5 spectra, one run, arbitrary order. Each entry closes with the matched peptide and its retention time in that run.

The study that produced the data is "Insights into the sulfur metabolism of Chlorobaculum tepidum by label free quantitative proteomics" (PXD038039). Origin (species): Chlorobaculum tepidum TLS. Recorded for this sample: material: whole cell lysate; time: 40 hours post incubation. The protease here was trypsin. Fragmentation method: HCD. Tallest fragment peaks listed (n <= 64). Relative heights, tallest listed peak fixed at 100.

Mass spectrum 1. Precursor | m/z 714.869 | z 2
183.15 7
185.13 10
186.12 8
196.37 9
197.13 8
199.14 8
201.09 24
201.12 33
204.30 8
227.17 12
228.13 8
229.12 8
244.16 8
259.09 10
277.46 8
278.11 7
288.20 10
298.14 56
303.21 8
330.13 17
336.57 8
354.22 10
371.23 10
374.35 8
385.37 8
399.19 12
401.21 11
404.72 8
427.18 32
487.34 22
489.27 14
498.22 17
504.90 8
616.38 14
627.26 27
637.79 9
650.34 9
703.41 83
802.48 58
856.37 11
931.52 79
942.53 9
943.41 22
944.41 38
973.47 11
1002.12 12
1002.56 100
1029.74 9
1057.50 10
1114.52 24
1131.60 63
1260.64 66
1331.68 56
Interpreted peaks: 303.21 -> y2 +KR, 487.34 -> y4 +AL, 616.38 -> y5 +E, 703.41 -> y6 +S, 802.48 -> y7 +V, 931.52 -> y8 +E, 1002.56 -> y9 +A, 1131.60 -> y10 +E, 1260.64 -> y11 +E, 1331.68 -> y12 +A, 298.14 -> b3 +PAE, 427.18 -> b4 +E, 498.22 -> b5 +A, 627.26 -> b6 +E, 399.19 -> a4, 185.13 -> internal AL, 201.09 -> internal AE, 201.12 -> internal EV-CO, 229.12 -> internal EV, 259.09 -> internal EE, 330.13 -> internal AEE
Likeliest peptide: PAEEAEVSEALKR
Est. probability: 99%
RT: 94.8 min

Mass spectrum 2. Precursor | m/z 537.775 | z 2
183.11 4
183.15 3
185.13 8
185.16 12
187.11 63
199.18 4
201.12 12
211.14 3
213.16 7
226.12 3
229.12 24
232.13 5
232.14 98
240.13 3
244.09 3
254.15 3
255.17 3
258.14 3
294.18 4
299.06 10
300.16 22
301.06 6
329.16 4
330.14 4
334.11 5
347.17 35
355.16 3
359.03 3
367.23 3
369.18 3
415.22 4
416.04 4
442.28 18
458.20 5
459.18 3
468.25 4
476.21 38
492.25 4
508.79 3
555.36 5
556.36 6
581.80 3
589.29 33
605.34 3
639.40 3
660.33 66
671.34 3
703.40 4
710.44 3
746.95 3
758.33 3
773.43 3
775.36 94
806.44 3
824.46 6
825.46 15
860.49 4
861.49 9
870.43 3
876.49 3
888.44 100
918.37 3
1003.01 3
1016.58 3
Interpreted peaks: 232.14 -> y2 +GR, 347.17 -> y3 +N(+0.98), 476.21 -> y4 +E, 589.29 -> y5 +L, 660.33 -> y6 +A, 775.36 -> y7 +D, 888.44 -> y8 +L, 187.11 -> b2 +SV, 415.22 -> b4 +LD, 329.16 -> y3-H2O, 330.14 -> y3-NH3, 458.20 -> y4-H2O, 459.18 -> y4-NH3, 758.33 -> y7-NH3, 870.43 -> y8-H2O, 468.25 -> b5-H2O, 185.13 -> internal AL, 185.16 -> internal VL-CO, 201.12 -> internal LD-CO, 213.16 -> internal VL, 229.12 -> internal LD, 300.16 -> internal LDA
Likeliest peptide: SVLDALEN(+0.98)GR
Est. probability: 99%
RT: 98.9 min

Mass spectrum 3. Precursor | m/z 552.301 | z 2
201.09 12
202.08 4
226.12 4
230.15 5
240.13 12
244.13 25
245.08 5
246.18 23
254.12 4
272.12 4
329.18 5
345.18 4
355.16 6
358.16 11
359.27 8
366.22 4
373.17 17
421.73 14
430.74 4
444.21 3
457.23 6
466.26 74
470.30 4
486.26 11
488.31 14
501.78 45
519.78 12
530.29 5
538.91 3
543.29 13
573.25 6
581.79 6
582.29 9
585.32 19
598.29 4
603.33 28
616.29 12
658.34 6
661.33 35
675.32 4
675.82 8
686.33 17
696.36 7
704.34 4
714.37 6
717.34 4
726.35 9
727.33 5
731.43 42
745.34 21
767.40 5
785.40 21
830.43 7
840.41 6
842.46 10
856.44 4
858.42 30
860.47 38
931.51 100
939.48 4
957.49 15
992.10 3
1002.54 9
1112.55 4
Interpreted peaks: 246.18 -> y2 +VK, 359.27 -> y3 +L, 488.31 -> y4 +E, 603.33 -> y5 +D, 731.43 -> y6 +K, 366.22 -> y6 2+, 860.47 -> y7 +E, 430.74 -> y7 2+, 931.51 -> y8 +A, 466.26 -> y8 2+, 1002.54 -> y9 +A, 501.78 -> y9 2+, 244.13 -> b3 +TAA, 373.17 -> b4 +E, 616.29 -> b6 +KD, 745.34 -> b7 +E, 858.42 -> b8 +L, 957.49 -> b9 +V, 470.30 -> y4-H2O, 585.32 -> y5-H2O, 842.46 -> y7-H2O, 421.73 -> y7-H2O 2+, 226.12 -> b3-H2O, 355.16 -> b4-H2O, 598.29 -> b6-H2O, 727.33 -> b7-H2O, 840.41 -> b8-H2O, 939.48 -> b9-H2O, 345.18 -> a4, 717.34 -> a7, 830.43 -> a8, 543.29 -> precursor-H2O 2+, 201.09 -> internal AE, 245.08 -> internal DE, 272.12 -> internal AAE, 329.18 -> internal AEK, 358.16 -> internal DEL, 444.21 -> internal AEKD, 457.23 -> internal DELV, 486.26 -> internal KDEL
Likeliest peptide: TAAEKDELVK
Est. probability: 99%
RT: 57.3 min

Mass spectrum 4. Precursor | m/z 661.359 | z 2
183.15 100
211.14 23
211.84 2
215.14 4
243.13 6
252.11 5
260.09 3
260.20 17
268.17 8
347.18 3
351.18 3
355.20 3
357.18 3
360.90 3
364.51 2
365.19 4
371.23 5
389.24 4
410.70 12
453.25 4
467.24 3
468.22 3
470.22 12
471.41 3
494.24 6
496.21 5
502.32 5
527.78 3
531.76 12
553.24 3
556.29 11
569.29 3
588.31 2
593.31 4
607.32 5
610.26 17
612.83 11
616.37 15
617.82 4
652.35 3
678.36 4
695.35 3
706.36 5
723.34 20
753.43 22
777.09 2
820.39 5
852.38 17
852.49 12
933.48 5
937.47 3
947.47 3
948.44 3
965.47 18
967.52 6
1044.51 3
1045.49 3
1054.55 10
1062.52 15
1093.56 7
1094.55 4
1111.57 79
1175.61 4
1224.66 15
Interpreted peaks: 260.20 -> y2 +LK, 389.24 -> y3 +E, 502.32 -> y4 +I, 616.37 -> y5 +N, 753.43 -> y6 +H, 852.49 -> y7 +V, 967.52 -> y8 +D, 1054.55 -> y9 +S, 527.78 -> y9 2+, 1111.57 -> y10 +G, 556.29 -> y10 2+, 1224.66 -> y11 +I, 612.83 -> y11 2+, 211.14 -> b2 +PI, 268.17 -> b3 +G, 355.20 -> b4 +S, 470.22 -> b5 +D, 569.29 -> b6 +V, 706.36 -> b7 +H, 820.39 -> b8 +N, 410.70 -> b8 2+, 933.48 -> b9 +I, 467.24 -> b9 2+, 1062.52 -> b10 +E, 531.76 -> b10 2+, 1175.61 -> b11 +L, 588.31 -> b11 2+, 371.23 -> y3-H2O, 1093.56 -> y10-H2O, 1094.55 -> y10-NH3, 1044.51 -> b10-H2O, 1045.49 -> b10-NH3, 183.15 -> a2, 678.36 -> a7, 652.35 -> precursor-H2O 2+, 215.14 -> internal IE-CO, 243.13 -> internal IE, 252.11 -> internal HN, 260.09 -> internal GSD, 351.18 -> internal VHN, 357.18 -> internal NIE, 365.19 -> internal HNI, 494.24 -> internal HNIE
Likeliest peptide: PIGSDVHNIELK
Est. probability: 99%
RT: 106.7 min

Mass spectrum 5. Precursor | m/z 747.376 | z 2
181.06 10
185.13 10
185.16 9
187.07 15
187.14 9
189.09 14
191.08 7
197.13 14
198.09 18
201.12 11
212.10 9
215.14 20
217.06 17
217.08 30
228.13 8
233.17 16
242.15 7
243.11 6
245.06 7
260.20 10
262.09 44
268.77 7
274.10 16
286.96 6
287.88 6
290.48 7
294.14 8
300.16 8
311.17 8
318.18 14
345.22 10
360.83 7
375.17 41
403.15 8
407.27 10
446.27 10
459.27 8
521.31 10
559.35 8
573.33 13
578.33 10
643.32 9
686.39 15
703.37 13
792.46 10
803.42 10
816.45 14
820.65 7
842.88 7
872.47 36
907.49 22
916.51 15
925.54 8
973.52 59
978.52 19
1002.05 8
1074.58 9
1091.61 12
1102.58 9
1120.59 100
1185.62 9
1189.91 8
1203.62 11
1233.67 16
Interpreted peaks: 260.20 -> y2 +IK, 407.27 -> y3 +F, 521.31 -> y4 +N, 578.33 -> y5 +G, 792.46 -> y7 +TL, 907.49 -> y8 +D, 978.52 -> y9 +A, 1091.61 -> y10 +L, 217.08 -> b2 +TN(+0.98), 274.10 -> b3 +G, 403.15 -> b4 +E, 1074.58 -> y10-NH3, 1203.62 -> y11-NH3, 189.09 -> a2, 300.16 -> internal GEL
Likeliest peptide: TN(+0.98)GELADTLGNFIK
Est. probability: 98%
RT: 148.8 min